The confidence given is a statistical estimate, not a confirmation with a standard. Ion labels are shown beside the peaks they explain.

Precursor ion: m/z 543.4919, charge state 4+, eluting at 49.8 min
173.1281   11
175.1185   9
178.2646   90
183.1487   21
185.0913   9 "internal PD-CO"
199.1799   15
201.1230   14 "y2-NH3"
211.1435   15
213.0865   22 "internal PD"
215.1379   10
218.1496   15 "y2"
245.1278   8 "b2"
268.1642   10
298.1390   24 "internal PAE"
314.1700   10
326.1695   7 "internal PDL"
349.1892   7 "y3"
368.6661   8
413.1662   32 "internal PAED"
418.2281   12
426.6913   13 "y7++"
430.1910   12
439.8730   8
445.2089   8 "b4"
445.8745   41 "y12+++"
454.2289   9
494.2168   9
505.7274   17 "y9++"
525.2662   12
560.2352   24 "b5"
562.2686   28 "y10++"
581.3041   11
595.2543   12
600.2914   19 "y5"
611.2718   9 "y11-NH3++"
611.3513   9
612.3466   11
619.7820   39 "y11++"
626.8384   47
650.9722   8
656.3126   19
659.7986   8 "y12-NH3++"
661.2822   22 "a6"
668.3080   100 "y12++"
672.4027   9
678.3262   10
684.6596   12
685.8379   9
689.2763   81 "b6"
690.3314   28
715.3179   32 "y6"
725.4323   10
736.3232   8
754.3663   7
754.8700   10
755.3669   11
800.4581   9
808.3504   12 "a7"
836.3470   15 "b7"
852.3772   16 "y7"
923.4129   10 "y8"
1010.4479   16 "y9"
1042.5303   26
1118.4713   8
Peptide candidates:
1. FPAEDEFPDLSAHN(+0.98)NHMAK: probable
PTMs: deamidation on N14; Calculated mass: 2169.9426 Da; Precursor error: -1.9 ppm; Matched intensity: 55%; Cleavages seen: 14 of 18; Measured neutral mass: 2169.938 Da; Residues whose order the peaks leave open: F1-P2, A3-E4, N15-H16, A18-K19

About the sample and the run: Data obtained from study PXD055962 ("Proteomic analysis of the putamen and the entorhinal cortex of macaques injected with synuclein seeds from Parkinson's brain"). Conditions of this sample: organism: Papio (baboon). The digest was prepared with trypsin. Peptides were fragmented with HCD and the spectra were recorded on Orbitrap Fusion Lumos.